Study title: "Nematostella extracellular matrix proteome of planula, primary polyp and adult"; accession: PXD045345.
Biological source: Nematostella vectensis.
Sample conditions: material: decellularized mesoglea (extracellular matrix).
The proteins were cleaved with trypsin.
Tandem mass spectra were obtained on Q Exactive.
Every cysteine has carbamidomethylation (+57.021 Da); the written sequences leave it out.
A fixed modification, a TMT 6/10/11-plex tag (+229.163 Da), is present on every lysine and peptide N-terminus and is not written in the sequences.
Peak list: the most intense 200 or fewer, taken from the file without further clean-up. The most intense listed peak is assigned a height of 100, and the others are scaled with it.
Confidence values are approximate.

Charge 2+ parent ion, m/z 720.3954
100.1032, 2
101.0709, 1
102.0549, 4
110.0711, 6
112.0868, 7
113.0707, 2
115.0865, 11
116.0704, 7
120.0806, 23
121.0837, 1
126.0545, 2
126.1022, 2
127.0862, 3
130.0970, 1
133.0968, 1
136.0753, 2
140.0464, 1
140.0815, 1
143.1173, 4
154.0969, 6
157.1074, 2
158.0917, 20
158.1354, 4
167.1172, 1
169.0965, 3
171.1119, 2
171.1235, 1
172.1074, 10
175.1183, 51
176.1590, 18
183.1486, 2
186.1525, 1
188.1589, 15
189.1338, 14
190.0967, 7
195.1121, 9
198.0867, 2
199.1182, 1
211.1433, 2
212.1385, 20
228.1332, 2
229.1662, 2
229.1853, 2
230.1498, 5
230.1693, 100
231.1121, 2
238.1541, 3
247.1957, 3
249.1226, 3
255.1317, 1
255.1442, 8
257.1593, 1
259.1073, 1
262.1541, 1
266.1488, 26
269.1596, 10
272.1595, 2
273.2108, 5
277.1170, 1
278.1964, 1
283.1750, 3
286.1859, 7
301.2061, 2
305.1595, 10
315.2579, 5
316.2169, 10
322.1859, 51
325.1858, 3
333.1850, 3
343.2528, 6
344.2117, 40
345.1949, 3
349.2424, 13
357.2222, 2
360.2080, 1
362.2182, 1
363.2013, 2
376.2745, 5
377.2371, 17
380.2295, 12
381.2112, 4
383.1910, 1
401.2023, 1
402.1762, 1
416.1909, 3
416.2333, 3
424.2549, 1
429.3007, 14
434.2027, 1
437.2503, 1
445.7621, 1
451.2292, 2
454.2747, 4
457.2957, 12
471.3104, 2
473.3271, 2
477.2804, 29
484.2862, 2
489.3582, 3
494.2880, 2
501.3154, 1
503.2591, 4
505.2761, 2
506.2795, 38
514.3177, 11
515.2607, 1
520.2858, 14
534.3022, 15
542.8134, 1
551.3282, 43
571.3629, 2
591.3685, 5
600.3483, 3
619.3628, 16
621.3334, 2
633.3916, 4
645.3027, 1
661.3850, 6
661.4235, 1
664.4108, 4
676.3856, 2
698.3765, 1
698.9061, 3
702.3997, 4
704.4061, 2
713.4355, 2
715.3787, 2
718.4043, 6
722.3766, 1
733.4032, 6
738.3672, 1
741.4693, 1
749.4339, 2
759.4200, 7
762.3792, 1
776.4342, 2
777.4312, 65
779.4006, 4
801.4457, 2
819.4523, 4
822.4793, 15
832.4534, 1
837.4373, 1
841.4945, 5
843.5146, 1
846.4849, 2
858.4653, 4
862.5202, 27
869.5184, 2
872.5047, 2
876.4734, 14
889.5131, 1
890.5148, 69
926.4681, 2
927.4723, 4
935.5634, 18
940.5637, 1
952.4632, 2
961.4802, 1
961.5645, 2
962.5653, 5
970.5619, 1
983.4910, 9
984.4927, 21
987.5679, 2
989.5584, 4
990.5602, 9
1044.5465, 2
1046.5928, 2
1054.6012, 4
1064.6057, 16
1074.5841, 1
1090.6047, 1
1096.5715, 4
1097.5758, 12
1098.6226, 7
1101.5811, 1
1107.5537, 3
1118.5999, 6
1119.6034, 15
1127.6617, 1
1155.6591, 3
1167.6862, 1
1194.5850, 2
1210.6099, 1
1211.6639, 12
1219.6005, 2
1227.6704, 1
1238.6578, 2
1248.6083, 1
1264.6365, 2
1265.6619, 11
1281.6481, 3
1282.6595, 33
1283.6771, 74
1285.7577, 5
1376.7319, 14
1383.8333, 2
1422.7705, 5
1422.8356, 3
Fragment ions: y1 +R 175.1183 | y2 +F 322.1859 | y3 +E 451.2292 | y5 +GI 621.3334 | y6 +T 722.3766 | y7 +G 779.4006 | y8 +F 926.4681 | y9 +G 983.4910 | y10 +I 1096.5715 | b1 +N 344.2117 | b2 +I 457.2957 | b3 +G 514.3177 | b4 +F 661.3850 | b5 +G 718.4043 | b6 +T 819.4523 | b7 +G 876.4734 | b8 +I 989.5584 | b9 +E 1118.5999 | b10 +F 1265.6619 | y1-H2O 157.1074 | y1-NH3 158.0917 | y2-NH3 305.1595 | y3-NH3 434.2027 | y7-NH3 762.3792 | b6-H2O 801.4457 | b7-H2O 858.4653 | b9-NH3 1101.5811 | a1 316.2169 | a2 429.3007 | a4 633.3916 | a8 961.5645 | a9 1090.6047 | internal-TGI 272.1595 | internal-TGIE 401.2023 | E immonium 102.0549 | R-NH3 immonium 112.0868 | F immonium 120.0806 | whole tag 230.1693 | F immonium M+1 121.0837
Peptide candidates:
#1 NIGFGTGIEFR	0.99
Modifications: only the fixed ones | Chemical formula: C63[13C]4H103N16[15N]O18 | Calculated monoisotopic mass: 1438.7772 Da | Precursor mass error: -0.6 ppm | Backbone bonds with an ion: 10 of 10 | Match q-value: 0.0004 | Source protein: FACT complex subunit (NEMVEDRAFT_v1g247576, A7SV15) | Residues: 357-367 | Measured neutral mass: 1438.776 Da | Residues the ladder does not order: none